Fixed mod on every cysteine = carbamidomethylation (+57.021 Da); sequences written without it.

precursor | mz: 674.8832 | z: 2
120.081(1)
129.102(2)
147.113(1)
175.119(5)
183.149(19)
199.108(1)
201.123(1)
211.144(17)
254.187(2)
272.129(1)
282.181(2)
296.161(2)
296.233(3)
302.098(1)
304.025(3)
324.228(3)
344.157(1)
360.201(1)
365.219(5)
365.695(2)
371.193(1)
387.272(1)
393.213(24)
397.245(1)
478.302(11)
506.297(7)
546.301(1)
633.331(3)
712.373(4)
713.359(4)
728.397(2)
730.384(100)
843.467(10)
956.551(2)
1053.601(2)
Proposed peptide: [Gln->pyro-Glu]-QIAPLIPSSVANR
Certainty: 0.99
Not ruled out: none close
Formula: C60H101N17O18 | Monoisotopic mass: 1347.7510 Da | Error: +0.6 ppm | Explained intensity: 91% | From protein: Phosphate acyltransferase (plsX, A0AAI8QHS0) | Position in protein: 41-53 | Organism: Helicobacter cinaedi | Observed mass: 1347.752 Da
Assigned peaks:
120.081(1) [unknown]
129.102(2) [unknown]
147.113(1) [unknown]
175.119(5) [y1]
183.149(19) [PL-CO internal]
199.108(1) [unknown]
201.123(1) [unknown]
211.144(17) [PL internal]
254.187(2) [unknown]
272.129(1) [unknown]
282.181(2) [IAP internal]
296.161(2) [b3]
296.233(3) [unknown]
302.098(1) [unknown]
304.025(3) [unknown]
324.228(3) [PLI internal]
344.157(1) [unknown]
360.201(1) [y3]
365.219(5) [a4]
365.695(2) [y7^2+]
371.193(1) [PSSV internal]
387.272(1) [unknown]
393.213(24) [b4]
397.245(1) [unknown]
478.302(11) [a5]
506.297(7) [b5]
546.301(1) [y5]
633.331(3) [y6]
712.373(4) [y7-H2O]
713.359(4) [y7-NH3]
728.397(2) [unknown]
730.384(100) [y7]
843.467(10) [y8]
956.551(2) [y9]
1053.601(2) [y10]

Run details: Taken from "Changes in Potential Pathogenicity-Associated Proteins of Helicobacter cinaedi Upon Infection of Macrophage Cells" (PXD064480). Sample origin: Helicobacter cinaedi CCUG 18818 = ATCC BAA-847. Conditions of this sample: strain: ATCC BAA-847. Proteolysis: trypsin. Which instrument? Q Exactive HF.